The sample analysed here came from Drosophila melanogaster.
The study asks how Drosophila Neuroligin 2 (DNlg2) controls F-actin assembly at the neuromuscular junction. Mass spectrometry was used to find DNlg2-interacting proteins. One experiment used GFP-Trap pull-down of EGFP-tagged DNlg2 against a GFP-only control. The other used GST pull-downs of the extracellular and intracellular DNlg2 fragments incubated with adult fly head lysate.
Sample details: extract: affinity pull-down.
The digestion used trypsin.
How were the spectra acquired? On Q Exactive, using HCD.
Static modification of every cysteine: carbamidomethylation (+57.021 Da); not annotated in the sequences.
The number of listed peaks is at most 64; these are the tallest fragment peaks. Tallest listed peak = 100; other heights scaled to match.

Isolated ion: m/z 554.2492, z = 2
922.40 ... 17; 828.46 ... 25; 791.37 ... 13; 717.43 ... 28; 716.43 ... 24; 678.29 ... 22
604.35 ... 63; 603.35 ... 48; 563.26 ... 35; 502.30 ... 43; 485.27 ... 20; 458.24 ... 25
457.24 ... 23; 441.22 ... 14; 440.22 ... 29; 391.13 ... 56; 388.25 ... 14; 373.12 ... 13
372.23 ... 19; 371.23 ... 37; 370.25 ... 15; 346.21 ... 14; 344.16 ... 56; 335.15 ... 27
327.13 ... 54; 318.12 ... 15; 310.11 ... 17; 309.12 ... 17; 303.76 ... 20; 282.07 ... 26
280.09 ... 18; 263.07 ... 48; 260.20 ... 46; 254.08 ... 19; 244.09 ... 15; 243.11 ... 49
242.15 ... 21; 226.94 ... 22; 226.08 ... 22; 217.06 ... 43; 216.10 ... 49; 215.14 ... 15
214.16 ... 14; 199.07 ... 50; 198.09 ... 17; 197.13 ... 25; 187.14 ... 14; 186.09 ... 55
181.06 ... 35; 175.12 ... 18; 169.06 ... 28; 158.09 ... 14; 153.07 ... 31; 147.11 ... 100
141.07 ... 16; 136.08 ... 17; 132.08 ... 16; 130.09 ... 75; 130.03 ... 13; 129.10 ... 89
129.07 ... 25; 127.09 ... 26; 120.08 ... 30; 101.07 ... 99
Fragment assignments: y_1 +R (175.12); y_2 +C (335.15); y_4 +VE (563.26); y_5 +D (678.29); y_6 +L (791.37); y_7 +M (922.40); b_2 +GQ (186.09); y_2-NH3 (318.12); b_2-NH3 (169.06); a_2 (158.09); Imm-Q (101.07)
Best hit: GQMLDVECR
Confidence: 0.90
Modified residues: only the fixed ones
Theoretical neutral mass: 1106.4849 Da
Bonds covered: 6 of 8
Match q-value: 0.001
Protein match: Sodium/potassium-transporting ATPase subunit beta-1 (nrv1, Q24046)
Position in protein: 275-283
Species: Drosophila melanogaster
Measured neutral mass: 1106.484 Da
Residues the ladder does not order: G1-Q2, V6-E7
Probable second peptide in the scan: M(+15.99)DQLTNQLK (2+, m/z 553.78): y_1 (147.11); y_2 (260.20); b_2 (263.07); y_3 (388.25); b_3 (391.13); y_4 (502.30); y_5 (603.35); y_6 (716.43)